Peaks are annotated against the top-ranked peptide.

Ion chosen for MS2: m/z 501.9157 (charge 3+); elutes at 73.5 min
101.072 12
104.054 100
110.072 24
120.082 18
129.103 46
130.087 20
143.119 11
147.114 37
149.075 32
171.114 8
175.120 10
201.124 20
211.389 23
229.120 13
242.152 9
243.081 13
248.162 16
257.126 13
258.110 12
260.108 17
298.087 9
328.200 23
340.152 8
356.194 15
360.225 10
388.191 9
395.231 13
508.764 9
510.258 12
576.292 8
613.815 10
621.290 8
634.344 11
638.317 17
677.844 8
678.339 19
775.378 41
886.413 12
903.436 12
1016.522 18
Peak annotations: immonium Q 101.072; immonium M 104.054; immonium H 110.072; immonium F 120.082; y1-H2O 129.103; y1-NH3 130.087; y1 147.114; int(EV-CO) 201.124; int(EV) 229.120; int(LQ) 242.152; b2-NH3 243.081; y2 248.162; int(QE) 258.110; b2 260.108; y6 2+ 388.191; y3 395.231; y8 2+ 508.764; y4 510.258; y10-H2O 2+ 613.815; y5-NH3 621.290; y5 638.317; y11-H2O 2+ 677.844; y11-NH3 2+ 678.339; y6 775.378; y7-NH3 886.413; y7 903.436; y8 1016.522
Possible identities:
* MQEVLQHQDFTK (confidence 99%)
Modified residues: none
Molecular formula: C65H102N18O21S
Observed mass: 1502.725 Da

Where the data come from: Taxonomy: Drosophila melanogaster. Digestion of the proteins employed trypsin. Fragmentation was done with HCD.